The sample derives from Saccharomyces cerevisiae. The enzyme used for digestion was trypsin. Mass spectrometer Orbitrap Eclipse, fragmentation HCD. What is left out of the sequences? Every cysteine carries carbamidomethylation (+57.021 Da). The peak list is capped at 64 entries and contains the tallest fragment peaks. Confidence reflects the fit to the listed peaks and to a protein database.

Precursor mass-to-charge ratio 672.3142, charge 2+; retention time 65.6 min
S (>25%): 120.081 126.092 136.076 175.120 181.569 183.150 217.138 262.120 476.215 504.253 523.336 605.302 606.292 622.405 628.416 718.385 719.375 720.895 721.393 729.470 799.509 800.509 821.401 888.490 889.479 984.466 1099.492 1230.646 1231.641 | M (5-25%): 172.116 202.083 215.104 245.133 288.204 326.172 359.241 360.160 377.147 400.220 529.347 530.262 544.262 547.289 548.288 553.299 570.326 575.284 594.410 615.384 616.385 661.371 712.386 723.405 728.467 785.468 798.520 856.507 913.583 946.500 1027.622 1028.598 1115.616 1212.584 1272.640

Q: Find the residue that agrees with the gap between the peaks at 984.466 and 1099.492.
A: The difference is 115.026, which corresponds to aspartate (D), residue mass 115.027.

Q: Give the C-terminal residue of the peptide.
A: Arginine, symbol R.

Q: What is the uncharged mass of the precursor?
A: Take the m/z, subtract 1.00728, multiply what remains by 2, and you get 1342.614 Da.

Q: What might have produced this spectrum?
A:
1. MLDYCLMIER (very strong)

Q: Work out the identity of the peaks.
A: 136.076 [Imm-Y] | 175.120 [y1] | 217.138 [a2] | 245.133 [b2] | 360.160 [b3] | 400.220 [y3-NH3] | 548.288 [y4] | 661.371 [y5] | 821.401 [y6] | 984.466 [y7] | 1099.492 [y8] | 1212.584 [y9]

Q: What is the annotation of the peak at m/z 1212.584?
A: mz=1212.584; ion=y9; description=the last 9 residues (LDYCLMIER), charge 1+

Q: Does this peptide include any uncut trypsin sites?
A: It has none.